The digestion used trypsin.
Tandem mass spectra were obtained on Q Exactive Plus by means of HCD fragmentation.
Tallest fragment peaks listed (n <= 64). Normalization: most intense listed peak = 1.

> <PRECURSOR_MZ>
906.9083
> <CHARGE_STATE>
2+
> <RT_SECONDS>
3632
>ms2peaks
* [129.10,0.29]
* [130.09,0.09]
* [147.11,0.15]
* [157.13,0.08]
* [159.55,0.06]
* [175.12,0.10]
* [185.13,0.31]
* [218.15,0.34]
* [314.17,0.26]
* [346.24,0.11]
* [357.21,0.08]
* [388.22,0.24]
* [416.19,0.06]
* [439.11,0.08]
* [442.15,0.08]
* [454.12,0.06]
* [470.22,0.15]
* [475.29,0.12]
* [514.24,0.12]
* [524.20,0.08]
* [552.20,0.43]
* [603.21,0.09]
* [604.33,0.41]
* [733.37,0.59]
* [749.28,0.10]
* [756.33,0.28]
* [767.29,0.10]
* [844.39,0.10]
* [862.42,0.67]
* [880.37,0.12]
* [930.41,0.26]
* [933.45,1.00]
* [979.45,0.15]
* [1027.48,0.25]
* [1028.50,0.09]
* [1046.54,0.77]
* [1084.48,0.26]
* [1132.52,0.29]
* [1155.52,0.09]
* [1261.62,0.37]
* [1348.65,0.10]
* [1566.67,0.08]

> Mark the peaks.
ion	m/z
y1-H2O	129.10
y1-NH3	130.09
y1	147.11
a2	157.13
b2	185.13
y2	218.15
b3	314.17
y3	346.24
internal-C(triox)SSQ	454.12
y4	475.29
a5	524.20
b5	552.20
y5	604.33
y6	733.37
b7-H2O	749.28
b7	767.29
y7	862.42
b8	880.37
y8	933.45
y9	1046.54
y11	1261.62
y12	1348.65

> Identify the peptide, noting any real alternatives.
IAEC(triox)SSQLAEEEEKAK, probability 90%

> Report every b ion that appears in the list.
b2, b3, b5, b7 and b8.

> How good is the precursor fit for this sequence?
Error in ppm: -4.1 (calculated m/z 906.9120).